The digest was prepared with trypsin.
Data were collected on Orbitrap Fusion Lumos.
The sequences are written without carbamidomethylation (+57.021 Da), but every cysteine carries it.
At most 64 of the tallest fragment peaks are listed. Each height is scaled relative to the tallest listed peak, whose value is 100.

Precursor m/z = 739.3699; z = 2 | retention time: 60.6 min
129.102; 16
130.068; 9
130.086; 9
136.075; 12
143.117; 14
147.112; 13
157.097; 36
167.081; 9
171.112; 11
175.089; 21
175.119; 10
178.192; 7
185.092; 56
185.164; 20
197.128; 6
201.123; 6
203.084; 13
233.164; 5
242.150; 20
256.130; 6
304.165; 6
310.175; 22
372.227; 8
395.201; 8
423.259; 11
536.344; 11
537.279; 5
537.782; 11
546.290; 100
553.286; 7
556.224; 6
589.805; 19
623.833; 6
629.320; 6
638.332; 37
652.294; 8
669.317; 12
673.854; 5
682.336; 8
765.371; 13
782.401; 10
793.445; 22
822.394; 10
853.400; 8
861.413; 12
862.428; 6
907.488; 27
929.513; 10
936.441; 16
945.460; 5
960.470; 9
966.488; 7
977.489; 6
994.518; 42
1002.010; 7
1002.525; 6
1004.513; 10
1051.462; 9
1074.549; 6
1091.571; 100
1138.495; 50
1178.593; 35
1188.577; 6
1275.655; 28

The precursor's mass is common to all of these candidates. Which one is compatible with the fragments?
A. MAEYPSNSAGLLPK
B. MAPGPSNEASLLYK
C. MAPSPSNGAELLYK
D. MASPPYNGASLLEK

Candidate C: MAPSPSNGAELLYK. Matching b and y ions: 5 for A, 10 for B, 15 for C and 8 for D.

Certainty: 0.99
Peak assignments: 129.102 y1-18 | 130.086 y1-17 | 136.075 imm(Y) | 147.112 y1 | 157.097 internal PS-28 | 167.081 internal PS-18 | 175.089 a2 | 185.092 internal PS | 203.084 b2 | 256.130 internal APS | 310.175 y2 | 423.259 y3 | 536.344 y4 | 537.279 y10-18^2 | 546.290 y10^2 | 589.805 y11^2 | 629.320 y12-18^2 | 638.332 y12^2 | 673.854 y13^2 | 793.445 y7 | 907.488 y8 | 977.489 y9-17 | 994.518 y9 | 1074.549 y10-17 | 1091.571 y10 | 1178.593 y11 | 1275.655 y12